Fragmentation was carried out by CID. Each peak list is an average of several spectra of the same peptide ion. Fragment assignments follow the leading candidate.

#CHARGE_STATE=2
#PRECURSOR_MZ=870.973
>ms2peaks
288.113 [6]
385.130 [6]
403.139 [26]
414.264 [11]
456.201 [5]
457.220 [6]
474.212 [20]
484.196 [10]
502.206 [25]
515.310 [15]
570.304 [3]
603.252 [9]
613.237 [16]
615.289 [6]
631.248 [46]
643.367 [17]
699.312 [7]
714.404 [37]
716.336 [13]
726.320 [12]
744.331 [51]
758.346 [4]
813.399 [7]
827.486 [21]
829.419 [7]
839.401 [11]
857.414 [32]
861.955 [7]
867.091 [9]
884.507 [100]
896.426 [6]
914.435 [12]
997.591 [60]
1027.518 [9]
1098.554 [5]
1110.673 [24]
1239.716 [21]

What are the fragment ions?
884.507 y(9); 997.591 y(10); 744.331 b(7); 631.248 b(6); 714.404 y(7); 857.414 b(8); 403.139 b(4); 502.206 b(5); 1110.673 y(11); 827.486 y(8); 1239.716 y(12); 474.212 a(5); 643.367 y(6); 613.237 b(6)-H2O; 515.310 y(5); 716.336 a(7); 914.435 b(9); 726.320 b(7)-H2O; 839.401 b(8)-H2O; 414.264 y(4); 484.196 b(5)-H2O; 603.252 a(6); 1027.518 b(10); 829.419 a(8); 861.955 parent-H2O++; 385.130 b(4)-H2O; 457.220 int. DVEI; 288.113 b(3); 896.426 b(9)-H2O; 1098.554 b(11)

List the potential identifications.
TGEDVEILGLAQTGPLK - high

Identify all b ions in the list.
b3, b4, b5, b6, b7, b8, b9, b10 and b11.

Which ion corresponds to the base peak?
At m/z 884.507 the ion is y(9), which denotes the last 9 residues (GLAQTGPLK), charge 1+.

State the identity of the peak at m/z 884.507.
The ion at m/z 884.507 is y(9), corresponding to the last 9 residues (GLAQTGPLK), charge 1+.

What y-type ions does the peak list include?
y4, y5, y6, y7, y8, y9, y10, y11 and y12.